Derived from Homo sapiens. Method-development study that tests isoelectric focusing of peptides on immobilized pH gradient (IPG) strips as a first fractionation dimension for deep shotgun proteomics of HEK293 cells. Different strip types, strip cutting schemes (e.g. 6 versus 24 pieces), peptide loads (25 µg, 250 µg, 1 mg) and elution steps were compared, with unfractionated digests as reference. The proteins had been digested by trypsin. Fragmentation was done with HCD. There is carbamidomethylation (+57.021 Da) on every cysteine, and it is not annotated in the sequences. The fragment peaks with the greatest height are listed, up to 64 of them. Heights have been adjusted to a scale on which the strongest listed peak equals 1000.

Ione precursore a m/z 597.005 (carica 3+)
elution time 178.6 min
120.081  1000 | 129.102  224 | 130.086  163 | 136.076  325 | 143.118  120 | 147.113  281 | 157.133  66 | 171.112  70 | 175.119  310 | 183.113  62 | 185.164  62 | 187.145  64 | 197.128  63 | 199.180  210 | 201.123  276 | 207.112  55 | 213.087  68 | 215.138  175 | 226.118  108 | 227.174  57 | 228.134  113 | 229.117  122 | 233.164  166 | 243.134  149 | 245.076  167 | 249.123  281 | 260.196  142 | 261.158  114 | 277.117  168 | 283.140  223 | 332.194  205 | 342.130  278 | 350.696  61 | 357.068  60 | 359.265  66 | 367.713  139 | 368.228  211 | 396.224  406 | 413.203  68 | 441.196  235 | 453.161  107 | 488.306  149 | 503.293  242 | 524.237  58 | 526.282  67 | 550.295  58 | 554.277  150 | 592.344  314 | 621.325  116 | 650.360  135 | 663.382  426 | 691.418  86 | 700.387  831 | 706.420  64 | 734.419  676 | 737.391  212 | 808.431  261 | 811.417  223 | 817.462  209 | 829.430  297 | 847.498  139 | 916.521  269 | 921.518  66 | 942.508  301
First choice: PQGIPVAALLEPDEVLK - firm
Backbone bonds with an ion: 13 of 16 | Species: Homo sapiens | Precursor neutral mass: 1787.993 Da | Residues the ladder does not order: P1-Q2, P5-V6, P12-D13
Matched peaks:
  129.10 y1-H2O
  130.09 y1-NH3
  147.11 y1
  226.12 b2
  260.20 y2
  283.14 b3
  342.13 internal-EPD
  350.70 y6²⁺
  359.27 y3
  368.23 a4
  396.22 b4
  441.20 internal-PDEV
  488.31 y4
  554.28 internal-PDEVL
  592.34 b6
  663.38 b7
  700.39 y6
  706.42 a8
  734.42 b8
  811.42 y7-H2O
  829.43 y7
  847.50 b9
  942.51 y8